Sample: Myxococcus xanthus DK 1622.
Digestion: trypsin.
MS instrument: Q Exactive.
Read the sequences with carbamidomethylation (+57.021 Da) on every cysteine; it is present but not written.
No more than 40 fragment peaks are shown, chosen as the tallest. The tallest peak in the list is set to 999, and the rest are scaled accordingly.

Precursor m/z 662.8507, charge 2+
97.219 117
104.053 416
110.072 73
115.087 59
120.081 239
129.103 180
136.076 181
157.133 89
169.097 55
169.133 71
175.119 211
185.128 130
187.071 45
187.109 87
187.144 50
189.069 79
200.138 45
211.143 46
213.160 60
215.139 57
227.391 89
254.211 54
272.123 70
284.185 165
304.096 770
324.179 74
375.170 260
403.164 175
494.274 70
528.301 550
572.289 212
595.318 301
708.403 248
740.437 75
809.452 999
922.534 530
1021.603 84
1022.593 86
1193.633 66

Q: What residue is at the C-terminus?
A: Arginine, i.e. R.

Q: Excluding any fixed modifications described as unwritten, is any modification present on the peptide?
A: No.

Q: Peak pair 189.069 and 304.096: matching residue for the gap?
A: The gap comes to 115.027. The residue that fits is aspartate (D), residue mass 115.027.

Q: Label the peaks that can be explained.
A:
mz,ion
175.119,y1+ +R
494.274,y4+ +AFT
595.318,y5+ +T
708.403,y6+ +I
809.452,y7+ +T
922.534,y8+ +L
1021.603,y9+ +V
189.069,b2+ +MG
304.096,b3+ +D
403.164,b4+ +V
375.170,a4+
187.144,LT-CO internal
213.160,VL internal
215.139,LT internal
272.123,GDV internal
104.053,immonium M
120.081,immonium F

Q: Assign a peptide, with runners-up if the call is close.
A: MGDVLTITAFTR
Estimated probability: 99%